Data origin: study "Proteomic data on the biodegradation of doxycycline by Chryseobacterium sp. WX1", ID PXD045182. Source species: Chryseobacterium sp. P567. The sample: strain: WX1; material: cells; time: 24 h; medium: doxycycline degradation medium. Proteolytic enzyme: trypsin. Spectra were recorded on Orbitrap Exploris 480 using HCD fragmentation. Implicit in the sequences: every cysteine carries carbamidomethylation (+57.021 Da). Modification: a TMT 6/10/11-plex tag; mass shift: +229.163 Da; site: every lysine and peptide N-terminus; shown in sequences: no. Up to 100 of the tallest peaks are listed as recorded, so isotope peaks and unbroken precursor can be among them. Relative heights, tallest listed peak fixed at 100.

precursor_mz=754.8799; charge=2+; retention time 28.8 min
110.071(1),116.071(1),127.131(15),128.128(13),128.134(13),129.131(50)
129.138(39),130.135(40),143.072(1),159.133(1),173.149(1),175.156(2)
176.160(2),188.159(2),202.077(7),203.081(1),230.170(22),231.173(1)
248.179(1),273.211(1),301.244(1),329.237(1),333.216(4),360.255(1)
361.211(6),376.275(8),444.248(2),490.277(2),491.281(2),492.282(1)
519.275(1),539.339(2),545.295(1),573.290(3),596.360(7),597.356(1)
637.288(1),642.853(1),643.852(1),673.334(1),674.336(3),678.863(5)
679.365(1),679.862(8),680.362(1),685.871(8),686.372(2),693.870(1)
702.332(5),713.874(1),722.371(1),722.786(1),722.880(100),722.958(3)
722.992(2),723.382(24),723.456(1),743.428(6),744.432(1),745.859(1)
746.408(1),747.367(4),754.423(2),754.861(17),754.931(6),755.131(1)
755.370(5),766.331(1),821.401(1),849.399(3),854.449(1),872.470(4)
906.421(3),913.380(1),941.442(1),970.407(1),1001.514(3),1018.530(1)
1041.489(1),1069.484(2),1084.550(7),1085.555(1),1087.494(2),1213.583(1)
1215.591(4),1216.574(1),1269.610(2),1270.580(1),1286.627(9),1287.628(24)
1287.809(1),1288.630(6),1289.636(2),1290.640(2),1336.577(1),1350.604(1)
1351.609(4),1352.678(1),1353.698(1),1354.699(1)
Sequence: MM[Oxidation]EEFGYK
Estimated confidence: probable, 85%
Alternative assignments: anything else [unlikely, 15%]
Mods: oxidation on M2 | Elemental formula: C62[13C]8H107N11[15N]2O19S2 | Calculated mass: 1507.7457 Da | Precursor mass error: -0.3 ppm | Cleavages seen: 7 of 7 | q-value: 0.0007 | Neutral mass: 1507.745 Da | Peptide ends: one end was not made by the enzyme
Fragment annotation: reporter 127.131, reporter 128.128, reporter 128.134, reporter 129.131, reporter 129.138, reporter 130.135, tag ion 230.170, tag ion iso1 231.173, a(1)+ 333.216, b(1)+ 361.211, y(1)+ 376.275, b(2)-CH4SO+ 444.248, y(2)+ 539.339, b(3)-CH4SO+ 573.290, y(3)+ 596.360, b(3)+ 637.288, b(4)-CH4SO+ 702.332, precursor-CH4SO++ 722.880, precursor-CH4SO++ iso1 723.382, y(4)+ 743.428, y(4)+ iso1 744.432, b(4)+ 766.331, b(5)-CH4SO+ 849.399, y(5)+ 872.470, b(6)-CH4SO+ 906.421, y(6)+ 1001.514, b(7)-CH4SO+ 1069.484, y(7)-CH4SO+ 1084.550, y(7)-CH4SO+ iso1 1085.555